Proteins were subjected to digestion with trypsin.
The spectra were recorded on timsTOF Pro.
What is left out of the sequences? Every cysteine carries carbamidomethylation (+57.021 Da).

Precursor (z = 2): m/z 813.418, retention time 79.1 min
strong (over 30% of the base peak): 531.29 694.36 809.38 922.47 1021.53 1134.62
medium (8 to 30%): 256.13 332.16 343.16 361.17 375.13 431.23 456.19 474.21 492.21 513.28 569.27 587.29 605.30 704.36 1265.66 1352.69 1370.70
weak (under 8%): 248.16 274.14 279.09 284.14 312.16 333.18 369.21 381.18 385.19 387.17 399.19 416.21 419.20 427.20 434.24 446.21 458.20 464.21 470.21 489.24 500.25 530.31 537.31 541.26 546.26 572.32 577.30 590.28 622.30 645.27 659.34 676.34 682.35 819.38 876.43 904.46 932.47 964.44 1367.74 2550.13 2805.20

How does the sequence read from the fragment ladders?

The precursor is at m/z 813.418, its charge is 2+, and its neutral mass is 1624.821 Da.

The y ions, taken from the C-terminus, build up from water plus a proton (19.018):
y2 248.16: +229.14 = a gap that may be K + T (this step gives no order)
y3 434.24: +186.08 = W
y4 531.29: +97.05 = P
y5 694.36: +163.07 = Y
y6 809.38: +115.02 = D
y7 922.47: +113.09 = L/I
y8 1021.53: +99.06 = V
y9 1134.62: +113.09 = L/I
y10 1265.66: +131.04 = M
y11 1352.69: +87.03 = S
Subtracting the last y ion from MH+: 273.14 = a gap (residues unknown)

b series from the N-terminal end, starting value H+ (1.007):
b ion 274.14: +273.13 = a gap that may be C(+57.02) + L/I (this step gives no order)
b ion 361.17: +87.03 = S
b ion 492.21: +131.04 = M
b ion 605.30: +113.09 = L/I
b ion 704.36: +99.06 = V
b ion 932.47: +228.11 = a gap that may be D + L/I, or E + V, or M + P (this step gives no order)

What the steps support is <gap 273.13>SMLVLDYPW<gap 229.14>; they leave the rest open. L = Leu or Ile.

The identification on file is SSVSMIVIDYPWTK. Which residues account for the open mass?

SSV weighs 273.132, for the gap of 273.13.
TK weighs 229.143, for the gap of 229.14.
The peptide's calculated mass is 1624.817 Da.

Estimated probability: 99%
Matched peaks: 248.16 [y2], 256.13 [b3-H2O], 274.14 [b3], 332.16 [int. SMI], 333.18 [a4], 343.16 [b4-H2O], 361.17 [b4], 385.19 [int. PWT], 431.23 [int. VSMI], 434.24 [y3], 464.21 [a5], 474.21 [b5-H2O], 489.24 [int. IDYP], 492.21 [b5], 513.28 [y4-H2O], 531.29 [y4], 577.30 [a6], 587.29 [b6-H2O], 605.30 [b6], 676.34 [y5-H2O], 694.36 [y5], 704.36 [b7], 809.38 [y6], 904.46 [y7-H2O], 922.47 [y7], 932.47 [b9], 1021.53 [y8], 1134.62 [y9], 1265.66 [y10], 1352.69 [y11]